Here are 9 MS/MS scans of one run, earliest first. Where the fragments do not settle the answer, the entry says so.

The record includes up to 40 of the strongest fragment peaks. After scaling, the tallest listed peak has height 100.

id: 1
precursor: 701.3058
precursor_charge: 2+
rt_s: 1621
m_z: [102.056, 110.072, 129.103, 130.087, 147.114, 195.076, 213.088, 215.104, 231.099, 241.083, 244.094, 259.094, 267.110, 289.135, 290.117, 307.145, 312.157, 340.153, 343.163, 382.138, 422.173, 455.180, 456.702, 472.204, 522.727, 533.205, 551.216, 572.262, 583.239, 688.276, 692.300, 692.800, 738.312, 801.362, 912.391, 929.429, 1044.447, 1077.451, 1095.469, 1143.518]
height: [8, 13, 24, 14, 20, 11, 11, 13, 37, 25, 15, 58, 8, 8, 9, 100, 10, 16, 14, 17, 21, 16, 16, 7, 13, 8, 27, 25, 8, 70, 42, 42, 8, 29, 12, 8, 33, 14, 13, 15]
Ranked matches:
1. EEVN[Deamidated]QIHEDC[Carbamidomethyl]K - 0.95
2. EEVNQ[Deamidated]IHEDC[Carbamidomethyl]K - 0.05
Molecular formula: C56H88N16O24S | From protein: Alanine--glyoxylate aminotransferase 2, mitochondrial (AGXT2, Q9BYV1) | Protein positions: 455-465
Marked peaks (top candidate):
y2: 307.15
y5: 688.28
b2: 259.09
p-H2O++ isotope: 692.80
p-H2O++: 692.30
a2: 231.10
y8: 1044.45
y6: 801.36
y4: 551.22
y9++: 572.26
b2-H2O: 241.08
y1-H2O: 129.10
y3: 422.17
y1: 147.11
int(HED): 382.14
b4-H2O: 455.18
y7-NH3++: 456.70
b3-H2O: 340.15
y9: 1143.52
int(N[Deamidated]Q): 244.09
y1-NH3: 130.09
b9-H2O: 1077.45
int(VN[Deamidated]Q): 343.16
H immonium: 110.07
int(VN[Deamidated]): 215.10
b9: 1095.47
y8++: 522.73
y7-NH3: 912.39
y2-NH3: 290.12
b5-H2O: 583.24
y2-H2O: 289.14
a1: 102.06
y4-H2O: 533.21
int(HE): 267.11
int(EVN[Deamidated]Q): 472.20

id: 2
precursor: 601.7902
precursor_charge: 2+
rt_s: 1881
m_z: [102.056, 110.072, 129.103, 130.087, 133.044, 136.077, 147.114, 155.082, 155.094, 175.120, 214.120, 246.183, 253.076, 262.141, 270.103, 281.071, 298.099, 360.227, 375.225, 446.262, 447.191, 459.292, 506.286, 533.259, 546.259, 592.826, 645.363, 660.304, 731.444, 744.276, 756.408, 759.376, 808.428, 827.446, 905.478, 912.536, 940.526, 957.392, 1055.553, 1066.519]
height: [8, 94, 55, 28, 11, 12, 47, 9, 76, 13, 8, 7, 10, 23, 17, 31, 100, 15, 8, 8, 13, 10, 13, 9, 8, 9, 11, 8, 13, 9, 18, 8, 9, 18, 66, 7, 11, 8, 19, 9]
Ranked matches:
1. HC[Carbamidomethyl]PYGQ[Deamidated]VNVK - 0.99
Molecular formula: C52H79N15O16S | From protein: Uncharacterized protein C1orf53 (C1orf53, Q5VUE5) | Protein positions: 122-131
Marked peaks:
b2: 298.10
H immonium: 110.07
y8: 905.48
y1-H2O: 129.10
y1: 147.11
y1-NH3: 130.09
a2: 270.10
y3: 360.23
int(PYGQ[Deamidated]): 447.19
Y immonium: 136.08
C(cam) immonium: 133.04
y6: 645.36
y4: 459.29
y9++: 533.26
b6: 744.28
y7: 808.43
int(PYGQ[Deamidated]VN): 660.30
b8: 957.39
int(VN): 214.12
int(PYGQ[Deamidated]V): 546.26
y2: 246.18

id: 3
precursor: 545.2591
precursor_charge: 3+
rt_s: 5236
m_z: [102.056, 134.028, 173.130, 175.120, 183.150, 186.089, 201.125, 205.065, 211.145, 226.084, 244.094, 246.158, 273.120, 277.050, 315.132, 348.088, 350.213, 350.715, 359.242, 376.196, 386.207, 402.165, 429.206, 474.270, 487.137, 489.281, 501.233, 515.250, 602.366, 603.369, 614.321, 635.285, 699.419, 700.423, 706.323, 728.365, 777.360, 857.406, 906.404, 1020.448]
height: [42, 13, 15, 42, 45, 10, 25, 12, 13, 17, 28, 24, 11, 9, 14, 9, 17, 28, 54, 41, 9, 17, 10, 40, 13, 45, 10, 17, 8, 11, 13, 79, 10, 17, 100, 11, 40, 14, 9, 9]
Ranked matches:
1. ISGQEVN[Deamidated]EAAC[Carbamidomethyl]DIAR - 0.95
Molecular formula: C65H108N20O27S | From protein: Betaine--homocysteine S-methyltransferase 1 (BHMT, Q93088) | Protein positions: 94-108
Marked peaks:
y3: 359.24
E immonium: 102.06
y1: 175.12
y4: 474.27
b2: 201.13
y2: 246.16
b5: 515.25
int(SGQE): 402.17
a2: 173.13
int(GQE): 315.13
b6: 614.32
int(SGQ): 273.12
b4: 386.21
y9: 1020.45

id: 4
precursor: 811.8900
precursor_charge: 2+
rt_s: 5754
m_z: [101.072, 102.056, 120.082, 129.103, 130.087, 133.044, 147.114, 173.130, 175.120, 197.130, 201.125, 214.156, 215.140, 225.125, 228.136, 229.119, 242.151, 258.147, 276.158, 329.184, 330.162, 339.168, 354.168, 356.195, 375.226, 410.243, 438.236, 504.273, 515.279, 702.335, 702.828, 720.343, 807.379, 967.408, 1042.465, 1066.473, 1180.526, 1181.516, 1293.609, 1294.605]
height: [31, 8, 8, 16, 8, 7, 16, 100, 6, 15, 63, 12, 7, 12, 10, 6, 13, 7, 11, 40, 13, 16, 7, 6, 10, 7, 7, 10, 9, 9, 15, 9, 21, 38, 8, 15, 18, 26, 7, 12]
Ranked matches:
1. TVQ[Deamidated]LNVC[Carbamidomethyl]SSEEVEK - 0.55
2. TVQLN[Deamidated]VC[Carbamidomethyl]SSEEVEK - 0.40
From protein: D-beta-hydroxybutyrate dehydrogenase, mitochondrial (BDH1, Q02338) | Protein positions: 109-122
Marked peaks (top candidate):
a2: 173.13
b2: 201.13
y8: 967.41
y7: 807.38
y10: 1180.53
y1-H2O: 129.10
y1: 147.11
y12-H2O++: 702.83
y9: 1066.47
y2: 276.16
y3: 375.23
int(LN): 228.14
y4: 504.27
y6: 720.34
y6-H2O: 702.34
y1-NH3: 130.09
E immonium: 102.06
y11: 1293.61
y2-H2O: 258.15
C(cam) immonium: 133.04
int(VQ[Deamidated]): 229.12

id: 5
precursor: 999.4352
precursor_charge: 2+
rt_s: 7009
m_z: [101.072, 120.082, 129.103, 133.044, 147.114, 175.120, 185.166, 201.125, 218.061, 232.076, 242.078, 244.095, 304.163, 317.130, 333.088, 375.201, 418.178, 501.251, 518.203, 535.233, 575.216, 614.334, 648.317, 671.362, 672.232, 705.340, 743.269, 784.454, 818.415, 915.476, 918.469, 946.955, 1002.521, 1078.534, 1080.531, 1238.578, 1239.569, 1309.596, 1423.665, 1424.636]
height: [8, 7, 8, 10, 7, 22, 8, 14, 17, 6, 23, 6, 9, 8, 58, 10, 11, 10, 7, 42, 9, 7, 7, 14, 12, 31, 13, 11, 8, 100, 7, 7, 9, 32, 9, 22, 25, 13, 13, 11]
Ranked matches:
1. GC[Carbamidomethyl]N[Deamidated]IENAC[Carbamidomethyl]YPLGIC[Carbamidomethyl]AER - 0.99
Molecular formula: C81H128N24O29S3 | From protein: Cytidine deaminase (CDA, P32320) | Protein positions: 52-68
Marked peaks:
y8: 915.48
b3: 333.09
y4: 535.23
y9: 1078.53
y6: 705.34
y10: 1238.58
y1: 175.12
b2: 218.06
b7-NH3: 743.27
y12: 1423.67
b6-NH3: 672.23
y3: 375.20
C(cam) immonium: 133.04
b5: 575.22
y2: 304.16
y7: 818.42
y5: 648.32
y4-NH3: 518.20
int(AC[Carbamidomethyl]): 232.08
int(EN): 244.10

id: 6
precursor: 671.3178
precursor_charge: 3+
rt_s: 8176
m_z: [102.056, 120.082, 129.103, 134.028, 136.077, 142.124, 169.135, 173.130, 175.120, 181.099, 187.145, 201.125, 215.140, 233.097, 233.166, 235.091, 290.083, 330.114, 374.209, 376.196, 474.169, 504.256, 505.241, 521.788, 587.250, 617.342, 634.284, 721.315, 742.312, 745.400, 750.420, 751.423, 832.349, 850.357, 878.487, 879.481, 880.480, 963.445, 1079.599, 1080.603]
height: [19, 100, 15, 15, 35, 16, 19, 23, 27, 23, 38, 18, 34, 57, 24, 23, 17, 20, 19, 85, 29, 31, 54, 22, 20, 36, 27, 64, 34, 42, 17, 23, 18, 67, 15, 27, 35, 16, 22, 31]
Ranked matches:
1. LTPSC[Carbamidomethyl]EITFIESEEGSGR - 0.90
Molecular formula: C84H134N22O33S | From protein: Hexokinase-4 (GCK, P35557) | Protein positions: 430-447
Marked peaks:
F immonium: 120.08
y4: 376.20
y8: 850.36
y7: 721.32
y5: 505.24
a2: 187.15
b2: 215.14
int(PSC[Carbamidomethyl]E): 474.17
y1: 175.12
y6: 634.28
int(PSC[Carbamidomethyl]EI): 587.25
E immonium: 102.06
y8-H2O: 832.35
int(C[Carbamidomethyl]E): 290.08
y9: 963.45

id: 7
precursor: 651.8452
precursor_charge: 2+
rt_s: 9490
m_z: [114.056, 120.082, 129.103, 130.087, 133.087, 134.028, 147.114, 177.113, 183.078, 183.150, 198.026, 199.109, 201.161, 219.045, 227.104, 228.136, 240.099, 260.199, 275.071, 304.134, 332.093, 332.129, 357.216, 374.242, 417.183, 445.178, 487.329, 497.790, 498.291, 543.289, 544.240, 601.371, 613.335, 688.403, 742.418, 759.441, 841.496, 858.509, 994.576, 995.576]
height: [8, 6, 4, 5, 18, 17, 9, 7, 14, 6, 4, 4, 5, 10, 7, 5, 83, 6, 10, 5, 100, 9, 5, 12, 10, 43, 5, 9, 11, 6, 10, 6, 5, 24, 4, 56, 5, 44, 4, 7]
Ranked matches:
1. [Carbamyl]-AC[Carbamidomethyl]GLVASNLNLK - 0.90
Molecular formula: C54H95N17O18S | From protein: Galectin-1 (LGALS1, P09382) | Protein positions: 2-13
Marked peaks:
y7: 759.44
y8: 858.51
y6: 688.40
y3: 374.24
y1: 147.11
y2: 260.20
y5: 601.37
y4: 487.33
y3-NH3: 357.22
y1-NH3: 130.09
y1-H2O: 129.10
y7-NH3: 742.42

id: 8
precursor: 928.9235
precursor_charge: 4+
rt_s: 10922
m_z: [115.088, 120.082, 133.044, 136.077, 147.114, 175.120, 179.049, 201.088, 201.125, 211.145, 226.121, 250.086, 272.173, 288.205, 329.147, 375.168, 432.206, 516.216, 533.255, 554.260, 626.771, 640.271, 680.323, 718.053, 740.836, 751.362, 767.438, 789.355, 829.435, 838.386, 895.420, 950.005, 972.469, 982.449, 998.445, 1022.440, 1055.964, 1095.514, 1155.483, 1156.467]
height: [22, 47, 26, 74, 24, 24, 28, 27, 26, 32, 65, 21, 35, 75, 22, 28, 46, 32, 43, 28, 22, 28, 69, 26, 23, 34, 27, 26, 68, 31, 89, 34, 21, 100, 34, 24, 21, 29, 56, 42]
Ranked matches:
1. C[Carbamidomethyl]PGSLPEGQNN[Deamidated]PQVC[Carbamidomethyl]PYNLYAEQLSGSAFTC[Carbamidomethyl]PR - 0.30
2. C[Carbamidomethyl]PGSLPEGQN[Deamidated]NPQVC[Carbamidomethyl]PYNLYAEQLSGSAFTC[Carbamidomethyl]PR - 0.30
3. C[Carbamidomethyl]PGSLPEGQ[Deamidated]NNPQVC[Carbamidomethyl]PYNLYAEQLSGSAFTC[Carbamidomethyl]PR - 0.25
4. other - 0.15
From protein: Homogentisate 1,2-dioxygenase (HGD, Q93099) | Protein positions: 21-53
Marked peaks (top candidate):
y9: 982.45
y8: 895.42
Y immonium: 136.08
y5: 680.32
int(PQ): 226.12
b11: 1155.48
F immonium: 120.08
y3: 432.21
y4: 533.26
y2: 272.17
y6: 751.36
int(LP): 211.15
y7: 838.39
int(PYN): 375.17
int(AE): 201.09
int(SL): 201.13
a1: 133.04
y1: 175.12
b10-H2O: 1022.44
int(AEQ): 329.15

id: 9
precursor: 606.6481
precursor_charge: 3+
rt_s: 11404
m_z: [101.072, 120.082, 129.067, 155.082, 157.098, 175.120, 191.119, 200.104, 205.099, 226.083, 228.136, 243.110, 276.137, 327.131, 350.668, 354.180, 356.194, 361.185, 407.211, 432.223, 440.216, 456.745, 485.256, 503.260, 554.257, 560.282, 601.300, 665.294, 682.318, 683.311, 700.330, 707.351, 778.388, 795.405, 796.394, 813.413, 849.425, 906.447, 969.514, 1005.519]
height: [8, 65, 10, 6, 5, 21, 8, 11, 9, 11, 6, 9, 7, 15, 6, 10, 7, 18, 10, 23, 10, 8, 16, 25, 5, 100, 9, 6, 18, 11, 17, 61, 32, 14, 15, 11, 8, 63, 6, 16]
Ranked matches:
1. ENTLNQLVGAAFGAAGQ[Deamidated]R - 0.99
Molecular formula: C77H124N24O27 | From protein: Methylmalonate-semialdehyde/malonate-semialdehyde dehydrogenase [acylating], mitochondrial (ALDH6A1, Q02252) | Protein positions: 299-316
Marked peaks:
y6: 560.28
F immonium: 120.08
y10: 906.45
y7: 707.35
y8: 778.39
y5: 503.26
y4: 432.22
y1: 175.12
y3: 361.19
b6-H2O: 682.32
b6: 700.33
y11: 1005.52
b7-NH3: 796.39
b3-H2O: 327.13
b7-H2O: 795.41
b7: 813.41
b2-H2O: 226.08
int(GAA): 200.10
int(GA): 129.07
y7++: 354.18
b4-H2O: 440.22
int(NQ): 243.11
int(FG): 205.10
Q immonium: 101.07
y9: 849.43
int(AFG): 276.14
int(LNQ): 356.19
int(LN): 228.14
b9: 969.51
int(VG): 157.10
b5-H2O: 554.26

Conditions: The sample comes from Homo sapiens. Conditions of this sample: method: Q Exactive, LC-MS/MS. Proteolytic enzyme: trypsin. Fragmented by HCD.